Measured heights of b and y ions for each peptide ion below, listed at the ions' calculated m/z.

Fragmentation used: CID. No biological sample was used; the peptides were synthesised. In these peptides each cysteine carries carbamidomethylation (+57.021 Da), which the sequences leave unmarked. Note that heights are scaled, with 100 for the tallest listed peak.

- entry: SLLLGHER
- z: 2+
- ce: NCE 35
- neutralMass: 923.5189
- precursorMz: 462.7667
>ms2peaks
	175.119, 3 = y1
	201.123, 35 = b2
	249.625, 2 = y4^2+
	304.162, 8 = y2
	306.167, 8 = y5^2+
	311.190, 1 = b6^2+
	314.207, 51 = b3
	362.709, 85 = y6^2+
	419.251, 4 = y7^2+
	427.292, 11 = b4
	441.220, 14 = y3
	484.313, 2 = b5
	498.242, 100 = y4
	611.326, 77 = y5
	621.372, 5 = b6
	724.410, 47 = y6
	750.414, 6 = b7

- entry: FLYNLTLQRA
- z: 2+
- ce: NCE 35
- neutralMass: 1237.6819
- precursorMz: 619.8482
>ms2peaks
	246.156, 15 = y2
	261.160, 26 = b2
	294.677, 1 = y5^2+
	351.219, 1 = y6^2+
	374.215, 34 = y3
	408.240, 1 = y7^2+
	424.223, 10 = b3
	487.299, 43 = y4
	489.772, 29 = y8^2+
	538.266, 11 = b4
	546.314, 3 = y9^2+
	575.324, 100 = b9^2+
	588.346, 100 = y5
	651.350, 29 = b5
	701.430, 25 = y6
	752.398, 12 = b6
	815.473, 39 = y7
	865.482, 8 = b7
	978.537, 60 = y8
	993.540, 9 = b8
	1091.621, 1 = y9
	1149.641, 1 = b9

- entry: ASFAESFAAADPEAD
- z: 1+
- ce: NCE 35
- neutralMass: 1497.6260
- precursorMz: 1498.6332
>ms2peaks
	431.177, 1 = y4
	506.225, 3 = b5
	546.204, 1 = y5
	593.257, 5 = b6
	617.241, 1 = y6
	688.278, 6 = y7
	740.325, 5 = b7
	759.316, 12 = y8
	811.362, 12 = b8
	882.399, 30 = b9
	906.384, 4 = y9
	953.436, 35 = b10
	993.416, 7 = y10
	1068.463, 100 = b11
	1122.459, 2 = y11
	1165.516, 1 = b12
	1193.496, 2 = y12
	1294.559, 18 = b13
	1340.564, 3 = y13
	1365.596, 57 = b14
	1427.596, 1 = y14

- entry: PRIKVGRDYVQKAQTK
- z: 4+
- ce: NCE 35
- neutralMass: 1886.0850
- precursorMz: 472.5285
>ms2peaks
	147.113, 5 = y1
	184.126, 1 = b3^2+
	188.613, 1 = y3^2+
	192.455, 1 = y5^3+
	198.808, 1 = b5^3+
	217.815, 1 = b6^3+
	224.132, 2 = y4^2+
	235.141, 3 = y6^3+
	248.160, 12 = y2
	248.174, 12 = b4^2+
	254.161, 7 = b2
	268.164, 1 = y7^3+
	269.849, 1 = b7^3+
	297.708, 5 = b5^2+
	308.191, 5 = b8^3+
	322.519, 1 = y8^3+
	326.219, 4 = b6^2+
	352.208, 2 = y6^2+
	362.545, 9 = b9^3+
	367.245, 2 = b3
	376.219, 6 = y3
	401.743, 24 = y7^2+
	404.269, 11 = b7^2+
	431.902, 8 = y11^3+
	438.254, 35 = b11^3+
	447.256, 58 = y4
	461.783, 49 = b8^2+
	480.953, 6 = b12^3+
	483.274, 14 = y8^2+
	495.340, 12 = b4
	504.632, 21 = b13^3+
	540.788, 2 = y9^2+
	543.314, 19 = b9^2+
	545.318, 9 = y14^3+
	547.318, 9 = b14^3+
	575.351, 87 = y5
	592.849, 100 = b10^2+
	594.409, 28 = b5
	597.351, 3 = y15^3+
	647.349, 10 = y11^2+
	651.430, 5 = b6
	656.878, 59 = b11^2+
	696.883, 7 = y12^2+
	703.410, 11 = y6
	720.925, 19 = b12^2+
	756.444, 5 = b13^2+
	760.931, 1 = y13^2+
	802.478, 1 = y7
	817.473, 1 = y14^2+
	820.473, 1 = b14^2+
	870.997, 1 = b15^2+
	922.558, 1 = b8
	965.541, 1 = y8
	1085.621, 1 = b9

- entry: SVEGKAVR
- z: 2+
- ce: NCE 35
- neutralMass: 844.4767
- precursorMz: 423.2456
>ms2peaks
	175.119, 11 = y1
	187.108, 38 = b2
	237.163, 1 = y4^2+
	251.137, 1 = b5^2+
	265.674, 6 = y5^2+
	274.187, 7 = y2
	286.656, 1 = b6^2+
	316.150, 8 = b3
	330.195, 50 = y6^2+
	336.190, 1 = b7^2+
	345.224, 27 = y3
	373.172, 4 = b4
	379.730, 17 = y7^2+
	473.319, 12 = y4
	501.267, 4 = b5
	530.341, 69 = y5
	572.304, 4 = b6
	659.383, 100 = y6
	671.372, 6 = b7
	758.452, 1 = y7

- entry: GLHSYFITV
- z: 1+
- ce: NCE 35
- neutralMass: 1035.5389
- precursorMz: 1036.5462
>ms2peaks
	308.172, 1 = b3
	332.218, 1 = y3
	395.204, 3 = b4
	479.286, 1 = y4
	558.267, 8 = b5
	642.350, 1 = y5
	705.336, 38 = b6
	729.382, 1 = y6
	818.420, 100 = b7
	866.441, 11 = y7
	919.467, 46 = b8
	979.525, 1 = y8

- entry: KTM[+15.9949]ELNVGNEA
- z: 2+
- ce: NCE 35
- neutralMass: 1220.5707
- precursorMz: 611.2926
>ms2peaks
	219.098, 2 = y2
	230.150, 1 = b2
	310.160, 1 = b5^2+
	333.140, 2 = y3
	377.185, 4 = b3
	390.162, 10 = y4
	416.715, 1 = b7^2+
	445.226, 1 = b8^2+
	489.230, 12 = y5
	502.247, 5 = b9^2+
	506.228, 4 = b4
	566.769, 100 = b10^2+
	603.273, 11 = y6
	619.312, 10 = b5
	716.357, 6 = y7
	733.355, 12 = b6
	832.423, 31 = b7
	845.400, 1 = y8
	889.445, 5 = b8
	992.435, 1 = y9
	1003.488, 9 = b9
	1093.483, 1 = y10
	1132.530, 1 = b10

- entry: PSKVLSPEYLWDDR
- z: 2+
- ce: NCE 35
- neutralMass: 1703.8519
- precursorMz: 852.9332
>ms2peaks
	290.146, 12 = y2
	313.187, 10 = b3
	355.216, 1 = b7^2+
	405.173, 2 = y3
	412.255, 17 = b4
	501.269, 1 = b9^2+
	525.340, 22 = b5
	547.251, 1 = y8^2+
	591.252, 7 = y4
	612.372, 33 = b6
	647.309, 1 = y10^2+
	650.850, 1 = b11^2+
	696.843, 1 = y11^2+
	704.336, 6 = y5
	708.364, 1 = b12^2+
	709.424, 1 = b7
	760.891, 22 = y12^2+
	804.407, 10 = y13^2+
	838.467, 5 = b8
	867.400, 8 = y6
	996.442, 3 = y7
	1001.530, 4 = b9
	1093.495, 100 = y8
	1114.614, 6 = b10
	1180.527, 91 = y9
	1293.611, 61 = y10
	1300.694, 4 = b11
	1392.679, 22 = y11
	1415.721, 19 = b12
	1520.774, 1 = y12
	1530.747, 7 = b13
	1607.806, 1 = y13